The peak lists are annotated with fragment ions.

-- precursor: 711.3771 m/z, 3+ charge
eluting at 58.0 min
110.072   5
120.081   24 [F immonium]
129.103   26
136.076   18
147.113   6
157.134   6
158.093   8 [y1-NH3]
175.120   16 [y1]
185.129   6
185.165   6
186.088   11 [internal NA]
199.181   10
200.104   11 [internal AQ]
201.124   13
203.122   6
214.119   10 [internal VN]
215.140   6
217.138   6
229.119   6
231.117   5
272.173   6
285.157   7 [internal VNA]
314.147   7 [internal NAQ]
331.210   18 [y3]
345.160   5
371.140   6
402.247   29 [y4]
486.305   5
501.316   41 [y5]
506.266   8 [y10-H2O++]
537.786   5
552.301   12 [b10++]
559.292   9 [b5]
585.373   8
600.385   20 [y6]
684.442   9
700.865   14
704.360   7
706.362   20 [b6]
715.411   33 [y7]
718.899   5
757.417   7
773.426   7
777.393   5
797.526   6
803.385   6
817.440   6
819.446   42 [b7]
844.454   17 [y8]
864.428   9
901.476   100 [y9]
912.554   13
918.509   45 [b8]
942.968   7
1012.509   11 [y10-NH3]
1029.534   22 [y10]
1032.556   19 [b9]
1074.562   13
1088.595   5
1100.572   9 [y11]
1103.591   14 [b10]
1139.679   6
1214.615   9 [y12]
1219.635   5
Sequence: KLMGEFLVNAQGEDVVAGVR
Posterior probability: 99%
PTMs: none
Elemental formula: C93H154N26O29S
Calculated mass: 2131.1096 Da
Precursor error: -0.0 ppm
Intensity explained: 66%
Precursor neutral mass: 2131.109 Da

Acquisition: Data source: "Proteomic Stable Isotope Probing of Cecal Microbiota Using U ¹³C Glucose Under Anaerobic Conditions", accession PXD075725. Recorded for this sample: organism: mouse cecal microbiota; treatment: 100% U-13C glucose labelling; medium: deoxygenated M9 medium with 0.3 g/L sodium thioglycolate; setting: anaerobic incubation. The peptides come from proteins digested with trypsin. Data were collected with HCD fragmentation on Orbitrap Fusion Lumos.